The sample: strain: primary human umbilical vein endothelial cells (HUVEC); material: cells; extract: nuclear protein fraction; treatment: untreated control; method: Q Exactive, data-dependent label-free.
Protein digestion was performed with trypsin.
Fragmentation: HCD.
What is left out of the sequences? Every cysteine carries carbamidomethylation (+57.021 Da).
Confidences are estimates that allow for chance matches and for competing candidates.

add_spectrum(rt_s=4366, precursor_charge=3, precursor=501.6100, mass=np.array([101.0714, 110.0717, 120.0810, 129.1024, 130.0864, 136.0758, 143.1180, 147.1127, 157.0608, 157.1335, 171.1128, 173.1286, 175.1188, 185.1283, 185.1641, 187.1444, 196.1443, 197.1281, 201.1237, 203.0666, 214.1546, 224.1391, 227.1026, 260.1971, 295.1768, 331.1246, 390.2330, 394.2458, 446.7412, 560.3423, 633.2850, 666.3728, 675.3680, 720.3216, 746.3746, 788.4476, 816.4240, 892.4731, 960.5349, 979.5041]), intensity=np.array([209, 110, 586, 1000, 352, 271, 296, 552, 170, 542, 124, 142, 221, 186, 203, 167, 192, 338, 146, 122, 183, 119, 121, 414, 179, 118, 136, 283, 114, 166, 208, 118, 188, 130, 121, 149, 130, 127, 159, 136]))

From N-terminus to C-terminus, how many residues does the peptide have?
The peptide has 14 residues.

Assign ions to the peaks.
{"y1": 147.1127, "y3": 390.2330, "y5": 560.3423, "y6": 675.3680, "y7": 788.4476, "y9": 960.5349, "b2": 203.0666, "b3": 331.1246, "y1-H2O": 129.1024, "y1-NH3": 130.0864, "immonium Q": 101.0714}

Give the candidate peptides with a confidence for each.
#1 SDQVITAIN[+0.9840]GIKDK - high

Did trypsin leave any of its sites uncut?
Missed cleavages: 1; C-terminal to K12.

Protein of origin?
Polyribonucleotide nucleotidyltransferase 1, mitochondrial (PNPT1, Q8TCS8), residues 408 to 421.